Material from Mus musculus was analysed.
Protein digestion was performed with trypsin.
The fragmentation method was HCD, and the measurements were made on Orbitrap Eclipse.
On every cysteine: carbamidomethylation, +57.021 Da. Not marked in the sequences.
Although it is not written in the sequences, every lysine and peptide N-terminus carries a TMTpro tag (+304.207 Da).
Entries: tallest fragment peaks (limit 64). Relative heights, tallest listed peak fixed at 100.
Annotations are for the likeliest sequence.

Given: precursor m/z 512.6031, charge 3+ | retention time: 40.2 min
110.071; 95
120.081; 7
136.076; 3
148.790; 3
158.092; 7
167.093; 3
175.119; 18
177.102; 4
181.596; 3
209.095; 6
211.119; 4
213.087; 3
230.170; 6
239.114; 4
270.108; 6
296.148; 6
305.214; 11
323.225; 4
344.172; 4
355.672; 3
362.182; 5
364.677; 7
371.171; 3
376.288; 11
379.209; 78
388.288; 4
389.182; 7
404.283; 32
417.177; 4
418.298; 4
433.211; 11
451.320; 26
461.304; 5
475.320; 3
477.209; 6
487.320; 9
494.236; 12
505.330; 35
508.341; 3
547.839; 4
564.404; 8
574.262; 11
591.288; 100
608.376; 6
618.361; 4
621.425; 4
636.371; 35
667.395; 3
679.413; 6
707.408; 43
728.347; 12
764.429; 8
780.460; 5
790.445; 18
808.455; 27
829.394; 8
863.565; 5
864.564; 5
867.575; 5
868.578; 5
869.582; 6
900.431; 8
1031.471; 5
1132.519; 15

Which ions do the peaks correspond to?
591.288 y5
110.071 immonium H
379.209 y3
707.408 b4
636.371 b3
505.330 b2
404.283 b1
808.455 b5
175.119 y1
790.445 b5-H2O
1132.519 y10
728.347 y6
494.236 y4
305.214 whole tag
574.262 y5-NH3
376.288 a1
487.320 b2-H2O
900.431 y8
829.394 y7
364.677 y6^2
158.092 y1-NH3
120.081 immonium F
679.413 a4
270.108 PDG internal
608.376 a3
296.148 y5^2
477.209 y4-NH3
780.460 a5
362.182 y3-NH3
1031.471 y9
239.114 TH internal
618.361 b3-H2O
417.177 PDGF internal
211.119 TH-CO internal
213.087 PD internal
181.596 y3-NH3^2
355.672 y6-H2O^2

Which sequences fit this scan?
VTMATHPDGFR
Probability correct: 99%

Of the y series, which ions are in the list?
y1, y3, y4, y5, y6, y7, y8, y9 and y10.

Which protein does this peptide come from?
Aspartate dehydrogenase domain-containing protein (Aspdh, Q9DCQ2), residues 152 to 162.

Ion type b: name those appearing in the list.
b1, b2, b3, b4 and b5.

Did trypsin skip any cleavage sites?
None.